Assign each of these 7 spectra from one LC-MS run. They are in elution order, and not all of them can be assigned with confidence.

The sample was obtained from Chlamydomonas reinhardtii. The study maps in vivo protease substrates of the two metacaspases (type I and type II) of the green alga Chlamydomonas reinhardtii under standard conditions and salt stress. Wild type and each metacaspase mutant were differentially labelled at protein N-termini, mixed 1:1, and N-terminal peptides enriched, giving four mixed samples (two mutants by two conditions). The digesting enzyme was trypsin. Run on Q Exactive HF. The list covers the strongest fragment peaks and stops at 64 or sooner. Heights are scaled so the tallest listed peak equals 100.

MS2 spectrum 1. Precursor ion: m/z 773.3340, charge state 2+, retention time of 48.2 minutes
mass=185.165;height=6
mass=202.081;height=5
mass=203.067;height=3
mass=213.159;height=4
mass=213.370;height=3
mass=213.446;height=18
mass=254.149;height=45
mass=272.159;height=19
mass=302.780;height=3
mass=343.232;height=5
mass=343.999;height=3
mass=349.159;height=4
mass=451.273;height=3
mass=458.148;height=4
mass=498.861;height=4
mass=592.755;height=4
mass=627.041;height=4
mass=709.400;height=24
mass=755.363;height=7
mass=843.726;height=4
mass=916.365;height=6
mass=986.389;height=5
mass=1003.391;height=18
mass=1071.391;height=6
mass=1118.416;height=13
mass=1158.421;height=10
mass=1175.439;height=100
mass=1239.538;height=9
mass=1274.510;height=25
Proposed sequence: ASLVGDSTQTQESNS, carrying a sodium ion in place of a proton (+21.982 Da) at an undetermined site
Match confidence: fairly confident, 90%
Other contenders: nothing close
Taxon: Chlamydomonas reinhardtii
Precursor neutral mass: 1544.653 Da
Fragment ions: internal LV-28 185.165, y2-18 202.081, y2-17 203.067, internal LV 213.159, b3-18 254.149, b3 272.159, y4 458.148, y8 916.365, y9 1003.391, y10 1118.416, y11-17 1158.421, y11 1175.439, b12 1239.538, y12 1274.510

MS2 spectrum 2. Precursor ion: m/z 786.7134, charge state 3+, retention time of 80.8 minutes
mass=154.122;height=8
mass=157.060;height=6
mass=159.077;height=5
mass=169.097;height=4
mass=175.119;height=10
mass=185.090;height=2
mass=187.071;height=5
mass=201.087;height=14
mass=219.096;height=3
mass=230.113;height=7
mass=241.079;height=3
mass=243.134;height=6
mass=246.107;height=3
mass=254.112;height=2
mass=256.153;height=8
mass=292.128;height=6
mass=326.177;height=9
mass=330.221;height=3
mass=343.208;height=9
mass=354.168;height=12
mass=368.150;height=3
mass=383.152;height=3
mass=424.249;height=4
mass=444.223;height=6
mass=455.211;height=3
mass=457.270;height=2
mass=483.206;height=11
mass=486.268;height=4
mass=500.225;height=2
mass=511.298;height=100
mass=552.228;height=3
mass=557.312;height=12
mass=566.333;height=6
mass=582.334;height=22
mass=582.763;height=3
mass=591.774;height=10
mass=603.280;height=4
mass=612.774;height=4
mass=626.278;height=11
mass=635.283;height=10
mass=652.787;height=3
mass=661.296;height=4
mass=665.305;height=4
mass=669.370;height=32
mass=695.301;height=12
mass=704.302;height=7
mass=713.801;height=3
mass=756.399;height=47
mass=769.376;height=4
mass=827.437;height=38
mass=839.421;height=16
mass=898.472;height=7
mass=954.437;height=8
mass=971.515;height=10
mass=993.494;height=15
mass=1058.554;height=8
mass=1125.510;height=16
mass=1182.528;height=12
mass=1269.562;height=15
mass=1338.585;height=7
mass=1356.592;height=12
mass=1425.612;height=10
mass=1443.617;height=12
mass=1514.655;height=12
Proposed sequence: QELESLRN(+0.98)GNGSSSAASSAPAPAR
Match confidence: tentative, 60%
Other contenders: QELESLRNGN(+0.98)GSSSAASSAPAPAR (doubtful, 30%)
Precursor neutral mass: 2357.118 Da
Fragment ions under the best match: internal SA 159.077, internal AP 169.097, y1 175.119, a2 230.113, b2-17 241.079, internal EL 243.134, internal SSA 246.107, y5^2 256.153, y3 343.208, b3-17 354.168, b4-17 483.206, internal ESLR 486.268, y5 511.298, y6 582.334, b11-17^2 591.774, b12-17^2 635.283, y7 669.370, y8 756.399, y9 827.437, b7-17 839.421, y10 898.472, b10-17 1125.510, b11-17 1182.528, b12-17 1269.562, b13-17 1356.592

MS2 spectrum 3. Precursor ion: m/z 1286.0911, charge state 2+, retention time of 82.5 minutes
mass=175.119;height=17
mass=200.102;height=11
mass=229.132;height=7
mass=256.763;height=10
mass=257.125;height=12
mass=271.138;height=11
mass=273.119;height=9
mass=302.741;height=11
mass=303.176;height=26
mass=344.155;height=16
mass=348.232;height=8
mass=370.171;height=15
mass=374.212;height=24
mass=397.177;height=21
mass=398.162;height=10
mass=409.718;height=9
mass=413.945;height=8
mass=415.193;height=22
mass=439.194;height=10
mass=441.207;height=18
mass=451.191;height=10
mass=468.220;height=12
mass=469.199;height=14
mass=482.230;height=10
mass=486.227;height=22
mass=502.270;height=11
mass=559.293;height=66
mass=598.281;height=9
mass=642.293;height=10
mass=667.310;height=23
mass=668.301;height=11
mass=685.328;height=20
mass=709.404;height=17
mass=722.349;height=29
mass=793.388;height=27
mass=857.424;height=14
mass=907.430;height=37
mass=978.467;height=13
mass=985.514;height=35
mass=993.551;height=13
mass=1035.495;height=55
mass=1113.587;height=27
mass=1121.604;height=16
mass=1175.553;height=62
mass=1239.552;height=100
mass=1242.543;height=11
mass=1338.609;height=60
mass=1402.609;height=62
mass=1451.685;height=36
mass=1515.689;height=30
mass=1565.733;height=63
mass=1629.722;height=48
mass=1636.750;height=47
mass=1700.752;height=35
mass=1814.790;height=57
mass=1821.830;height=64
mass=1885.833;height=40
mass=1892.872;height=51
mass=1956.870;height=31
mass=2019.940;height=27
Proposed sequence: ASANAAQAANANLYGM(+15.99)GANAYGQAGAR selected as M+1
Match confidence: confident, 99%
Other contenders: nothing close
PTMs: oxidation on M16
Taxon: Chlamydomonas reinhardtii
Precursor neutral mass: 2570.168 Da (M+1 peak)
Order not shown by the fragments: A1-N4, G15-M16, G25-A26
Fragment ions: y1 175.119, internal AQ 200.102, y2-17 229.132, internal ANA 257.125, internal AAQ 271.138, internal SAN 273.119, y3 303.176, b4 344.155, y4 374.212, b5-18 397.177, b5-17 398.162, b5 415.193, b6-18 468.220, b6-17 469.199, b6 486.227, y5 502.270, y6 559.293, b8-18 667.310, b8-17 668.301, b8 685.328, y7 722.349, y8 793.388, y9 907.430, y10 978.467, y11 1035.495, y13-64 1175.553, y13 1239.552, y14-64 1338.609, y14 1402.609, y15-64 1451.685, y15 1515.689, y16-64 1565.733, y16 1629.722, y17 1700.752, y18 1814.790, y19 1885.833, y20 1956.870

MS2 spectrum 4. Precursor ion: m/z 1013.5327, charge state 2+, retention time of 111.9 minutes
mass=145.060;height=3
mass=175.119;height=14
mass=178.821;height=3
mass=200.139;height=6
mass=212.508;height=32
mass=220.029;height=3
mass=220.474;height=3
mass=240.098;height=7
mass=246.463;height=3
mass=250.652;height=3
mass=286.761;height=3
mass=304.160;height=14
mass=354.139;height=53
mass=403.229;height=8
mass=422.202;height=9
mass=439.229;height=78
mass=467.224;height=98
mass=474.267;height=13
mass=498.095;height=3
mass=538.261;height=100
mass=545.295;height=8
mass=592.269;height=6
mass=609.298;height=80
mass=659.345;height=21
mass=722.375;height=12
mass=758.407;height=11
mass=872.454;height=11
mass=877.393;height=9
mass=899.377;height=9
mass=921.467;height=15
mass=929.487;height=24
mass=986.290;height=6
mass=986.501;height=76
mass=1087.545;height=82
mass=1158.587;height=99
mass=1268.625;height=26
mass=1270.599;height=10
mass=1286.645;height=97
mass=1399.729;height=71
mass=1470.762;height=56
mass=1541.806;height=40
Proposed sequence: QQNIAALQATGGNVNAAVER selected as M+1
Match confidence: leaning, 80%
Other contenders: Q(+0.98)QNIAALQATGGNVNAAVER (doubtful, 15%)
A deamidated peptide is hard to tell from a heavier isotope of the unmodified one.
Taxon: Chlamydomonas reinhardtii
Precursor neutral mass: 2025.051 Da (M+1 peak)
Fragment ions under the best match: y1 175.119, b2-17 240.098, y2 304.160, b3-17 354.139, y3 403.229, b4-17 467.224, y4 474.267, b5-17 538.261, y5 545.295, b6-17 609.298, y6 659.345, b7-17 722.375, y7 758.407, y8 872.454, b9-17 921.467, y9 929.487, y10 986.501, y11 1087.545, y12 1158.587, y13-18 1268.625, y13 1286.645, y14 1399.729, y15 1470.762, y16 1541.806

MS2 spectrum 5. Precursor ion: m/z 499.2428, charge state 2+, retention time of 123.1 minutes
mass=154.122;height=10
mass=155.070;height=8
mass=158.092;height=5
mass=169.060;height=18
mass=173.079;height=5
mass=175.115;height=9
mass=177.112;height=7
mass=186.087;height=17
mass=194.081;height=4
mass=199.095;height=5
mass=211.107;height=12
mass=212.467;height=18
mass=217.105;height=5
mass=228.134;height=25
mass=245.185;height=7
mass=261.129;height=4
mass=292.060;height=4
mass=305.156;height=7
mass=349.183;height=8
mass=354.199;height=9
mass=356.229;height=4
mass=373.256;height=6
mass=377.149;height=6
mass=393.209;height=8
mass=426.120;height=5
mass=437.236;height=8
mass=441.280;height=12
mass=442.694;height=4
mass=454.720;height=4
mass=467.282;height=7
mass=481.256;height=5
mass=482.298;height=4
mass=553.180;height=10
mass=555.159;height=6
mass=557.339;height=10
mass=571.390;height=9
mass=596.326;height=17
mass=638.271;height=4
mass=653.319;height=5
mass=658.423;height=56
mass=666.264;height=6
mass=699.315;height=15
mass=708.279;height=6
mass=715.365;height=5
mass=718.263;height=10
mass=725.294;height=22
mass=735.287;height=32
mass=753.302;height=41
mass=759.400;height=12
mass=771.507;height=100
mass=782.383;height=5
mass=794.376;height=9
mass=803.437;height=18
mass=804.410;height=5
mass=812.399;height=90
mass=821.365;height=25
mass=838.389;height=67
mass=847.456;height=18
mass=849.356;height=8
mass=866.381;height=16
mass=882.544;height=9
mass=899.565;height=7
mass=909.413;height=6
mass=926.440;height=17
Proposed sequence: ANSEELSLI with a sodium ion in place of a proton (+21.982 Da) (unlocalised)
Match confidence: fairly confident, 90%
Other contenders: nothing close
Taxon: Chlamydomonas reinhardtii
Precursor neutral mass: 996.471 Da
Fragment ions: a2 158.092, b2-17 169.060, b2 186.087, y2 245.185, b5 553.180, y5 596.326, a6 638.271, b6 666.264, b7-18 735.287, b7 753.302, y7-18 794.376, y7 812.399, a8 838.389, b8-17 849.356, b8 866.381, y8-17 909.413, y8 926.440

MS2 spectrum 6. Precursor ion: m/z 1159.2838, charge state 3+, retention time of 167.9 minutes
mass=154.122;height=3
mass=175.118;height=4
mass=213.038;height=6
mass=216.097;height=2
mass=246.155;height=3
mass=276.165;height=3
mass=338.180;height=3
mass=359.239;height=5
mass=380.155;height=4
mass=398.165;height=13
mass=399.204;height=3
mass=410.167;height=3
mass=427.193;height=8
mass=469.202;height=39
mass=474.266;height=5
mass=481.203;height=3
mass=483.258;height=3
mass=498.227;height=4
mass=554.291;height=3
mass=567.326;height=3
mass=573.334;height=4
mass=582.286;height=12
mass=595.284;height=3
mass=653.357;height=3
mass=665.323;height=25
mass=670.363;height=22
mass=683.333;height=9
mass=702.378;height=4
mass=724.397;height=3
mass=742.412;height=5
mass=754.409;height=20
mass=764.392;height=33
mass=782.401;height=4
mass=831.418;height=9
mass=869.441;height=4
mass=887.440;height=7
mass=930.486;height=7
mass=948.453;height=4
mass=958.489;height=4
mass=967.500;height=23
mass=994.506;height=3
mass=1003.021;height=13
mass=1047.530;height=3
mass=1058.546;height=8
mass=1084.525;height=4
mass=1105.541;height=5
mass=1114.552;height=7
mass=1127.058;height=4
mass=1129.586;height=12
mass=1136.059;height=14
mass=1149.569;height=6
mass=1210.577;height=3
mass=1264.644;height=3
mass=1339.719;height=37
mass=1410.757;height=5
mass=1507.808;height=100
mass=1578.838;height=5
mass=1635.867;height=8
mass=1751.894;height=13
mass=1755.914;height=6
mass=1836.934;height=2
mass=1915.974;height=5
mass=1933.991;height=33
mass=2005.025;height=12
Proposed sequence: AQASQ(+0.98)ALTVSQSKAVAPSNGAPAPLAQVEEVDIAR
Match confidence: tentative, 40%
Other contenders: AQ(+0.98)ASQALTVSQSKAVAPSNGAPAPLAQVEEVDIAR (doubtful, 30%); AQASQALTVSQSKAVAPSNGAPAPLAQVEEVDIAR selected as M+1 (doubtful, 20%)
A deamidated peptide is hard to tell from a heavier isotope of the unmodified one.
Taxon: Chlamydomonas reinhardtii
Precursor neutral mass: 3474.830 Da
Fragment ions under the best match: y1 175.118, internal SQ 216.097, y2 246.155, y3 359.239, internal PSNGA 427.193, b5-18 469.202, y4 474.266, y5 573.334, y12^2 670.363, y6 702.378, y14^2 754.409, y7 831.418, y8 930.486, b10 958.489, y19^2 967.500, y20-17^2 994.506, y20^2 1003.021, y9 1058.546, y10 1129.586, y12 1339.719, y13 1410.757, y14 1507.808, y15 1578.838, y16 1635.867, y18 1836.934, y19-18 1915.974, y19 1933.991, y20 2005.025

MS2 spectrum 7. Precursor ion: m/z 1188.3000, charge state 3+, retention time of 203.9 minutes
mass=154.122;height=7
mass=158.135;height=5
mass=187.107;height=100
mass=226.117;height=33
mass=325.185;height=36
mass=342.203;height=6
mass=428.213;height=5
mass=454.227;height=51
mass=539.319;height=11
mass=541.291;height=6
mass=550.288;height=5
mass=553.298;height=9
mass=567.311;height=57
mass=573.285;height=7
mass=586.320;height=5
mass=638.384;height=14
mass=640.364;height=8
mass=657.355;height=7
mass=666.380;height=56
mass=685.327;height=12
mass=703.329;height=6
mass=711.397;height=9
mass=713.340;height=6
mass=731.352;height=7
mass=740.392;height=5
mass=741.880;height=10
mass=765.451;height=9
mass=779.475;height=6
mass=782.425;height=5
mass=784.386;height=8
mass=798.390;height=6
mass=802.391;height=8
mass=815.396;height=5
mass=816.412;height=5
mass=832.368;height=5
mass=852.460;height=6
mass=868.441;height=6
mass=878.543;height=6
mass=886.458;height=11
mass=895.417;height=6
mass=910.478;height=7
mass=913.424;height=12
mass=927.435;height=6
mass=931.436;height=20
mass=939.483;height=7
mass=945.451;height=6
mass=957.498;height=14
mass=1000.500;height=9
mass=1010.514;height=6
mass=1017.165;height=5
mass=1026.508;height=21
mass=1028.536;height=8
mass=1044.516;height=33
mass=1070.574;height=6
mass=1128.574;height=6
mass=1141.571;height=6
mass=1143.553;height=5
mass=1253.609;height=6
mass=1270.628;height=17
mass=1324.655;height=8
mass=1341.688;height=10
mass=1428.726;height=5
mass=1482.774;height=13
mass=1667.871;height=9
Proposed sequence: VESGSLSAAELPEVLFATQAAN(+0.98)GAALLVPQVELVPA
Match confidence: leaning, 70%
Other contenders: VESGSLSAAELPEVLFATQAANGAALLVPQVELVPA selected as M+1 (doubtful, 10%)
A deamidated peptide is hard to tell from a heavier isotope of the unmodified one.
Precursor neutral mass: 3561.878 Da
Fragment ions under the best match: y2 187.107, internal VPQ 325.185, internal EVL 342.203, internal PQVE 454.227, internal PQVEL 567.311, b6 573.285, internal PEVLF 586.320, internal PEVLFA 657.355, internal PQVELV 666.380, b8-18 713.340, b8 731.352, b9-18 784.386, b9 802.391, b10-18 913.424, b10 931.436, b11-18 1026.508, b11 1044.516, b12 1141.571, b13 1270.628, b15 1482.774